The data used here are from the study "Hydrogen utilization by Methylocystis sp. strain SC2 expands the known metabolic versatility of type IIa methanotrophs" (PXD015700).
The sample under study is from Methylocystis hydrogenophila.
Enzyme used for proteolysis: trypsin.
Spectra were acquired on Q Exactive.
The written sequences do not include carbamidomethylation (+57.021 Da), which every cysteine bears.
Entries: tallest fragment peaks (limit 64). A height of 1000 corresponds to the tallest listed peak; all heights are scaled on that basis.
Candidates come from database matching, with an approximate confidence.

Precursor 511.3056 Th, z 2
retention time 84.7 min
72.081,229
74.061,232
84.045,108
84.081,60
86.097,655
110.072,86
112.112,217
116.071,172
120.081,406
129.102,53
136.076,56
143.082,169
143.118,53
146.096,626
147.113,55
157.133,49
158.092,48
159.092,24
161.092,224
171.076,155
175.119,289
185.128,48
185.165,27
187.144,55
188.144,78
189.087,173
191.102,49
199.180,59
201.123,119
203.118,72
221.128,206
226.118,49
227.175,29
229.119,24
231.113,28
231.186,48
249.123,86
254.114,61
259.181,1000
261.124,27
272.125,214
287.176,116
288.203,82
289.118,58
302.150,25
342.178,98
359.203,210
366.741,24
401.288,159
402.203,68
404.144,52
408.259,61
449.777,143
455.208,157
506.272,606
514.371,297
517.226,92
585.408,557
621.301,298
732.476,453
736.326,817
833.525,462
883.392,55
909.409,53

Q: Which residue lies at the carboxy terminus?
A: R (arginine).

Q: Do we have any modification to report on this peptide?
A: The answer is no.

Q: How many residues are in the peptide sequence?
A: It contains 9 residues.

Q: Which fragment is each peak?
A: 175.119 y1, 288.203 y2, 401.288 y3, 514.371 y4, 585.408 y5, 732.476 y6, 366.741 y6++, 833.525 y7, 189.087 b2, 158.092 y1-NH3, 408.259 y7-H2O++, 171.076 b2-H2O, 272.125 b3-H2O, 161.092 a2, 74.061 Imm-T, 86.097 Imm-L/I, 120.081 Imm-F

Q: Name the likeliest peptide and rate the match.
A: STTFALLLR
Estimated confidence: 0.99

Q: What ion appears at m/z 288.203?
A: The peak at m/z 288.203 is the ion y2, which here means the last 2 residues (LR), charge 1+.

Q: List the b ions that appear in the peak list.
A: b2.

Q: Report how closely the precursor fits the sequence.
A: Error -0.1 ppm vs. calculated m/z 511.3057.